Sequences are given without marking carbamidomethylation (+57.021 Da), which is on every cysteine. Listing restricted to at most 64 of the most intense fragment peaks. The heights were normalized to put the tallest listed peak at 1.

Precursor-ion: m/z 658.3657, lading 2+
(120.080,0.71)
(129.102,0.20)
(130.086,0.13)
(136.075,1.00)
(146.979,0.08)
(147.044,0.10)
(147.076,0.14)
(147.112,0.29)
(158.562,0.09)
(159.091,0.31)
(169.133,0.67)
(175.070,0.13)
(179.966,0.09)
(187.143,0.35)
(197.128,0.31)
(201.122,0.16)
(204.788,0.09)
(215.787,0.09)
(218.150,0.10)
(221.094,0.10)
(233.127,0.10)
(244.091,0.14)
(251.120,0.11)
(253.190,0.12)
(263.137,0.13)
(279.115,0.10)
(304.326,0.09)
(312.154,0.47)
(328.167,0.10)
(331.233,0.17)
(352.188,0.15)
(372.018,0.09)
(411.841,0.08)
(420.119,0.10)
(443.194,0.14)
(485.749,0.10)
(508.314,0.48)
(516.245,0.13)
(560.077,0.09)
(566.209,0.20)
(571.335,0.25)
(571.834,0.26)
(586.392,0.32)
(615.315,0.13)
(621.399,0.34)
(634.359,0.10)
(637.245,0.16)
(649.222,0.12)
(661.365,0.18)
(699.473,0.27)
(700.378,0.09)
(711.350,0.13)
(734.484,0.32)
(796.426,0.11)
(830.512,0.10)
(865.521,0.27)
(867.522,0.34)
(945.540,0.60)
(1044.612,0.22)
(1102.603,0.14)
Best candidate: SSPVDMLGVVLAK, 0.99
Molecular formula: C58H102N14O18S
Calculated monoisotopic mass: 1314.7217 Da
Matched intensity: 31%
Bond coverage: 9 of 12
Protein match: Nebulin (Neb, A0A571BF58)
Termini: one end was not made by the enzyme
Matched peaks:
(120.080,0.71) [?]
(129.102,0.20) [y1-H2O]
(130.086,0.13) [y1-NH3]
(136.075,1.00) [?]
(146.979,0.08) [?]
(147.044,0.10) [?]
(147.076,0.14) [a2]
(147.112,0.29) [y1]
(158.562,0.09) [?]
(159.091,0.31) [?]
(169.133,0.67) [?]
(175.070,0.13) [b2]
(179.966,0.09) [?]
(187.143,0.35) [?]
(197.128,0.31) [?]
(201.122,0.16) [y2-NH3]
(204.788,0.09) [?]
(215.787,0.09) [?]
(218.150,0.10) [y2]
(221.094,0.10) [?]
(233.127,0.10) [?]
(244.091,0.14) [?]
(251.120,0.11) [?]
(253.190,0.12) [?]
(263.137,0.13) [?]
(279.115,0.10) [?]
(304.326,0.09) [?]
(312.154,0.47) [internal PVD]
(328.167,0.10) [?]
(331.233,0.17) [y3]
(352.188,0.15) [?]
(372.018,0.09) [?]
(411.841,0.08) [?]
(420.119,0.10) [?]
(443.194,0.14) [internal PVDM]
(485.749,0.10) [?]
(508.314,0.48) [?]
(516.245,0.13) [?]
(560.077,0.09) [?]
(566.209,0.20) [?]
(571.335,0.25) [y11^2+]
(571.834,0.26) [y11^2+ M+1]
(586.392,0.32) [y6]
(615.315,0.13) [?]
(621.399,0.34) [?]
(634.359,0.10) [?]
(637.245,0.16) [?]
(649.222,0.12) [?]
(661.365,0.18) [?]
(699.473,0.27) [y7]
(700.378,0.09) [?]
(711.350,0.13) [?]
(734.484,0.32) [?]
(796.426,0.11) [?]
(830.512,0.10) [y8]
(865.521,0.27) [?]
(867.522,0.34) [?]
(945.540,0.60) [y9]
(1044.612,0.22) [y10]
(1102.603,0.14) [?]

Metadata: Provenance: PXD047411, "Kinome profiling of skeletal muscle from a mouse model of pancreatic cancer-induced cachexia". The sample was obtained from Mus musculus. Sample details: strain: C57BL/6J; material: quadriceps muscle; extract: multiplexed kinase inhibitor bead enrichment. Peptides were generated by digestion with trypsin. Fragmentation was carried out by HCD, with Q Exactive HF as the instrument.